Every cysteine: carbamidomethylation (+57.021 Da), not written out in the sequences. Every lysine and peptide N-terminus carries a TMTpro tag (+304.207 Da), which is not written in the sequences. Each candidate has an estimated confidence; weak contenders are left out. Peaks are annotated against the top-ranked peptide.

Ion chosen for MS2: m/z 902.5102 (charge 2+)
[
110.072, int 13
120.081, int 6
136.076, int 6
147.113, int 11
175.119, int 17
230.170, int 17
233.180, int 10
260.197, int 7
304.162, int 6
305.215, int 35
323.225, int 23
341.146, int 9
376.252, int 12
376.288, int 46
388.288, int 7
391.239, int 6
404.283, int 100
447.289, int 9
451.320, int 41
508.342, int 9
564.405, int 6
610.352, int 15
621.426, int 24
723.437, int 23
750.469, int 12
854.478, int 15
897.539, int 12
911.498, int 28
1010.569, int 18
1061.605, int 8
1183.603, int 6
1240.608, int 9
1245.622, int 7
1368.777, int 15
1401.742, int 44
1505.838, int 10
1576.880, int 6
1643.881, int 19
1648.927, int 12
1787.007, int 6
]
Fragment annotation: y1+ +K (451.320); y2+ +L (564.405); y3+ +G (621.426); y4+ +Q(+0.98) (750.469); y5+ +F (897.539); b1+ +V (404.283); b7+ (1183.603); b8+ +G (1240.608); a1+ (376.288); int PNE (341.146); imm F (120.081); imm Y (136.076); tag ion (305.215)
Best hit: VPNEYFQ(+0.98)GLK
Probability: 0.99
Modified residues: deamidation on Q7; Molecular formula: C72[13C]14H132N14[15N]4O23; Theoretical neutral mass: 1803.0064 Da; Precursor error: -0.3 ppm; Explained intensity: 45%; Protein match: Lumican (LUM, A0A9F2WFY0); Position in protein: 227-236; Protein's organism: Python bivittatus; Measured neutral mass: 1803.006 Da; Order not shown by the fragments: P2-Y5

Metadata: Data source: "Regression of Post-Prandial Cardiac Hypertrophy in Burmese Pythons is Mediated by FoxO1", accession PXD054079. Biological source: Python bivittatus. The sample was digested using trypsin. Instrument for these spectra: Q Exactive HF-X. These are deconvoluted peaks, so an ion of higher charge, the precursor included, can appear at its 1+ m/z.